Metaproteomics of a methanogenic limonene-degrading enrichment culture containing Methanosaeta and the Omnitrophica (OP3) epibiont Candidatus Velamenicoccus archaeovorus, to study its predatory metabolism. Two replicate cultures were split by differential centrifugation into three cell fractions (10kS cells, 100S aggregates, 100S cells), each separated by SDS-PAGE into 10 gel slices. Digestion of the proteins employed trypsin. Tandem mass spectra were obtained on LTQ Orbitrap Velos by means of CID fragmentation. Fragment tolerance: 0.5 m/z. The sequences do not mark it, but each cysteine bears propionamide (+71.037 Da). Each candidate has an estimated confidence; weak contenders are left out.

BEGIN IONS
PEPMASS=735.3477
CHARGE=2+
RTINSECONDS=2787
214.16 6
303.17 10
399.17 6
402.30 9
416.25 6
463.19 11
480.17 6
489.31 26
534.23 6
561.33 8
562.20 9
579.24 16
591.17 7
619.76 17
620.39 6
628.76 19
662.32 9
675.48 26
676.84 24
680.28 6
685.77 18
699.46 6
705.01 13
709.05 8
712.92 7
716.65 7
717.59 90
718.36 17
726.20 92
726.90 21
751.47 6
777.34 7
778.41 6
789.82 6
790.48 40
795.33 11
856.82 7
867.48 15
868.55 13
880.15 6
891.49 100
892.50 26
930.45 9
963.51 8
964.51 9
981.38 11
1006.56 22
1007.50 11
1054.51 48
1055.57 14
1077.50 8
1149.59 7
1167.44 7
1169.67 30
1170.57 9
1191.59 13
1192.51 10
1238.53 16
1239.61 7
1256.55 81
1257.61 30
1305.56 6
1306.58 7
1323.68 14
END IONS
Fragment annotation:
303.17: y3 +GVK
402.30: y4 +V
489.31: y5 +S
675.48: y6 +W
790.48: y7 +D
891.49: y8 +T
1054.51: y9 +Y
1169.67: y10 +D
1256.55: y11 +S
628.76: y11^2
685.77: y12^2 +N
214.16: b2 +VN
416.25: b4 +SD
579.24: b5 +Y
680.28: b6 +T
795.33: b7 +D
981.38: b8 +W
1167.44: b10 +SV
1323.68: b12 +GV
1238.53: y11-18
676.84: y12-18^2
399.17: b4-17
561.33: b5-18
562.20: b5-17
662.32: b6-18
777.34: b7-18
963.51: b8-18
1149.59: b10-18
1305.56: b12-18
1306.58: b12-17
726.20: precursor-18^2
892.50: y8 M+1
1055.57: y9 M+1
1170.57: y10 M+1
1257.61: y11 M+1
Peptide call: VNSDYTDWSVGVK
How sure: 99%
Modified residues: none
Chemical formula: C65H96N16O23
Intensity explained: 67%
Bonds covered: 11 of 12
Neutral mass: 1468.681 Da
Stretches of unproven order: G11-V12